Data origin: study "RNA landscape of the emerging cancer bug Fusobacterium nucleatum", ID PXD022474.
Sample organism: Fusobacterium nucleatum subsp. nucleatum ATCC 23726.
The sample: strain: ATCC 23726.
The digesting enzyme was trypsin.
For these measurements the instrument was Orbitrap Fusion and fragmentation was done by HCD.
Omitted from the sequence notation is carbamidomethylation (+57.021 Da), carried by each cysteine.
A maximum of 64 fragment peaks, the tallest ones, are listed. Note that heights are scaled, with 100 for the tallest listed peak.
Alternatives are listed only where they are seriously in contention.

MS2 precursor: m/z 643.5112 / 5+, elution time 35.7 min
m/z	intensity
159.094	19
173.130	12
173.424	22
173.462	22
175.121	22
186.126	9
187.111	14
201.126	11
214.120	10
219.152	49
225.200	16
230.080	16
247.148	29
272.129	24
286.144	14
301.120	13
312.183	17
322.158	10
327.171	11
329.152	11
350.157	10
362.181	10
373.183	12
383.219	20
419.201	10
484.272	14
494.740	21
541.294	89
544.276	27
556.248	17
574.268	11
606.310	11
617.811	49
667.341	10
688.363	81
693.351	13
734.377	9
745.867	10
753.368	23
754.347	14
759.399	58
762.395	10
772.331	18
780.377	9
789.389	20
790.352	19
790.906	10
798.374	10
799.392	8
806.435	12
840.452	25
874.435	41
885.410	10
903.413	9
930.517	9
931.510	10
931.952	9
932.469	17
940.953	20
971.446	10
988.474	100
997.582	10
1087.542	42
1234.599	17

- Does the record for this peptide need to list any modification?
  No reportable modification.

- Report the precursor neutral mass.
  3212.520 Da, the result of (m/z minus 1.00728) times 5.

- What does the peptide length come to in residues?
  A total of 29 residues.

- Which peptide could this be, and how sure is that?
  #1 ESKNDSELGKYWASLGDVFVNDAFGTAHR [secure, 99%]

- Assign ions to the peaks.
  159.094 is Imm-W | 173.130 is int. SL-CO | 175.121 is y1 | 186.126 is int. GK | 201.126 is int. SL | 214.120 is int. VN | 219.152 is int. VF-CO | 230.080 is int. ND | 247.148 is int. VF | 272.129 is int. GDV | 286.144 is int. LGD | 301.120 is int. NDA | 312.183 is y2 | 322.158 is int. YW-CO | 327.171 is b3-H2O | 329.152 is int. VND | 350.157 is int. YW | 383.219 is y3 | 419.201 is int. GDVF | 484.272 is y4 | 494.740 is y9^2 | 541.294 is y5 | 544.276 is y10^2 | 556.248 is b5-H2O | 617.811 is y11^2 | 667.341 is y12^2 | 688.363 is y6 | 745.867 is b13-H2O^2 | 753.368 is y14^2 | 759.399 is y7 | 772.331 is b7-H2O | 789.389 is b14-H2O^2 | 798.374 is b14^2 | 874.435 is b16-H2O^2 | 885.410 is b8-H2O | 903.413 is b8 | 931.952 is b17-H2O^2 | 940.953 is b17^2 | 971.446 is y9-NH3 | 988.474 is y9 | 1087.542 is y10 | 1234.599 is y11

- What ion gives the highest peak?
  The ion at m/z 988.474 is y9, corresponding to the last 9 residues (NDAFGTAHR), charge 1+.

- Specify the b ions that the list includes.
  b8, b14 and b17.

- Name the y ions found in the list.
  y1, y2, y3, y4, y5, y6, y7, y9, y10, y11, y12 and y14.